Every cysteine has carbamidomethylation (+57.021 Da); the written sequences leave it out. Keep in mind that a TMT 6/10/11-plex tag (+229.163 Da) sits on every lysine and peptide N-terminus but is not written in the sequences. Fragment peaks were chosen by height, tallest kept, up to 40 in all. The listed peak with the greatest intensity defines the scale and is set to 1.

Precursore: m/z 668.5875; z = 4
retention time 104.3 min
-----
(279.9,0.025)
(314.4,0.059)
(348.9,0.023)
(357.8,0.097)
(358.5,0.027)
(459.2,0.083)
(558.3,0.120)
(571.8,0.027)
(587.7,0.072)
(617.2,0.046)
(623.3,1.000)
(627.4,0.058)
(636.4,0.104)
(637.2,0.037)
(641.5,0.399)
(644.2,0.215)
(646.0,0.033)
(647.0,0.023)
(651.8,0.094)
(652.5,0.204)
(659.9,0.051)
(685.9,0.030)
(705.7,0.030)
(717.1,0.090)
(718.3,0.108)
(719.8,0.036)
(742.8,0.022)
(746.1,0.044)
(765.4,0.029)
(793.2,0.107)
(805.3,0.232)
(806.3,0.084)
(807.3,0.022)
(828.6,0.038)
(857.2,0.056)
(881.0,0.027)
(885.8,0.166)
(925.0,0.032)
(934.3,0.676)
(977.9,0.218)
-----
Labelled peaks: 765.4 y7, 685.9 y12^2+, 793.2 y14^2+, 828.6 y15^2+, 885.8 y17^2+, 934.3 y18^2+, 623.3 y18^3+, 977.9 y19^2+, 459.2 b2, 558.3 b3, 718.3 b4, 805.3 b5, 719.8 b12^2+, 636.4 b16^3+, 717.1 b18^3+, 925.0 y18-H2O^2+, 652.5 y6 or y19^3+, 806.3 b5 13C
Assignment: DNVCSPGGATIHALHFLESGGFR
Confidence: 99%
Precursor mass error: +1.2 ppm
Share of listed intensity explained: 69%
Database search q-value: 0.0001
Protein: Pyrroline-5-carboxylate reductase 2 (Pycr2, Q922Q4)
Organism: Mus musculus
Neutral mass: 2670.321 Da

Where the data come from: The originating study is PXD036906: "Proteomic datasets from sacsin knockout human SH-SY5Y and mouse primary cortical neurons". Sampled organism(s): Mus musculus. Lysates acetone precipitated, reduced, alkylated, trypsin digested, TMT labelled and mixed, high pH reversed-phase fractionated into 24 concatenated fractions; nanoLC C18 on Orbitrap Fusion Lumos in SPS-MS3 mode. The protein sample was treated with trypsin for digestion. Which fragmentation method? CID. MS2 resolution: low (0.5 m/z tolerance).